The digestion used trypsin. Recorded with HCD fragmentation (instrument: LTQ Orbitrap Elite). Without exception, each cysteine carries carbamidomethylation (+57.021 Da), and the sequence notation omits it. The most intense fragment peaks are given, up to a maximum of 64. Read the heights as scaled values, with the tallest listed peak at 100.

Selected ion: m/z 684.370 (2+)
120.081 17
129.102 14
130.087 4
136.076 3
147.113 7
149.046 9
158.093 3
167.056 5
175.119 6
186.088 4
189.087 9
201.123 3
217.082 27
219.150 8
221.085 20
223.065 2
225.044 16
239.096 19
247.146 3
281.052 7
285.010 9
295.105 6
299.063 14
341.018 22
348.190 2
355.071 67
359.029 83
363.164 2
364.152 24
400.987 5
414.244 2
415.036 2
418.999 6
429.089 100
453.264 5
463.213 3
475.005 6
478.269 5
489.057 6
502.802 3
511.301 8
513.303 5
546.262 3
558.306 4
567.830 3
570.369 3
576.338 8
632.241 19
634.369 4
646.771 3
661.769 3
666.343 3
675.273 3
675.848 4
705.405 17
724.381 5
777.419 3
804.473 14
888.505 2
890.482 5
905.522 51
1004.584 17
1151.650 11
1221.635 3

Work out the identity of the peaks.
[(147.11, "y1 +K"), (478.27, "y4 +PYA"), (634.37, "y5 +R"), (705.41, "y6 +A"), (804.47, "y7 +V"), (905.52, "y8 +T"), (453.26, "y8++"), (1004.58, "y9 +V"), (502.80, "y9++"), (1151.65, "y10 +F"), (576.34, "y10++"), (217.08, "b2 +SE"), (364.15, "b3 +F"), (463.21, "b4 +V"), (890.48, "b8"), (1221.64, "b11 +PYA"), (129.10, "y1-H2O"), (130.09, "y1-NH3"), (201.12, "y2-NH3"), (888.51, "y8-NH3"), (546.26, "b5-H2O"), (189.09, "a2"), (675.85, "prec-NH3++"), (348.19, "FVT internal"), (120.08, "F immonium"), (136.08, "Y immonium")]

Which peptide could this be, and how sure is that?
SEFVTVARPYAK - near certain, 99%

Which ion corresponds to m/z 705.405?
m/z 705.405: y6, the last 6 residues (ARPYAK), charge 1+.

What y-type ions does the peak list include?
y1, y4, y5, y6, y7, y8, y9 and y10.

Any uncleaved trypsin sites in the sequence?
None were missed.

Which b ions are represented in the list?
b2, b3, b4, b8 and b11.